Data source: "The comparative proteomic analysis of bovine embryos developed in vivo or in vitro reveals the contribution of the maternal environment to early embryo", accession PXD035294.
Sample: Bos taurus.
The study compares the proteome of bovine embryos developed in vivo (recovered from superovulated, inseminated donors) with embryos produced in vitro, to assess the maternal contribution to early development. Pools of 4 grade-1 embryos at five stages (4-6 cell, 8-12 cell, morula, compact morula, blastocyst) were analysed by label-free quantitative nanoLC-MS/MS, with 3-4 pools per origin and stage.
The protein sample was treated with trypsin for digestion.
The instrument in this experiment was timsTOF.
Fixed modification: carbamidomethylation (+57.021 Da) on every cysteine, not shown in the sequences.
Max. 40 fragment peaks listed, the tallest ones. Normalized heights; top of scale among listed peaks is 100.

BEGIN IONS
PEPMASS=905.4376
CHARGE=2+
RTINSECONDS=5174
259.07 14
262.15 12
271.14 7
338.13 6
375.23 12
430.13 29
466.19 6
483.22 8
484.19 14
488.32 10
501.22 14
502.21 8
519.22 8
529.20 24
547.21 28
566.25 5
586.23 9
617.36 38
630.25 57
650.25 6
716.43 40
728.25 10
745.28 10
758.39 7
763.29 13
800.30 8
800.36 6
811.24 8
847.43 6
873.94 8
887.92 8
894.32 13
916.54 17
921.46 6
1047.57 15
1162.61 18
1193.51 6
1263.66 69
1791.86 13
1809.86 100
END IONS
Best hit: EM[+15.9949]NGVTDMSLVELLSR
Match confidence: 99%
Modifications: oxidation on M2 | Chemical formula: C74H128N20O28S2 | Monoisotopic mass: 1808.8648 Da | Precursor mass error: -2.3 ppm | Explained intensity: 79% | Backbone bonds with an ion: 9 of 15 | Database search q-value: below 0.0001 | From protein: NACHT, LRR and PYD domains-containing protein 9 (NLRP9, Q288C4) | Observed mass: 1808.861 Da | Order not shown by the fragments: E1-V5, S9-L10, S15-R16
Matched peaks:
- b2-H2O, 259.07
- y2, 262.15
- y3, 375.23
- b4-H2O, 430.13
- b5-CH4SO, 483.22
- y4, 488.32
- a5, 519.22
- b5-H2O, 529.20
- b5, 547.21
- y5, 617.36
- b6-H2O, 630.25
- y6, 716.43
- b7-H2O, 745.28
- y14-H2O++, 758.39
- b7, 763.29
- b8, 894.32
- y8, 916.54
- y9, 1047.57
- y10, 1162.61
- b11, 1193.51
- y11, 1263.66
- precursor, 1809.86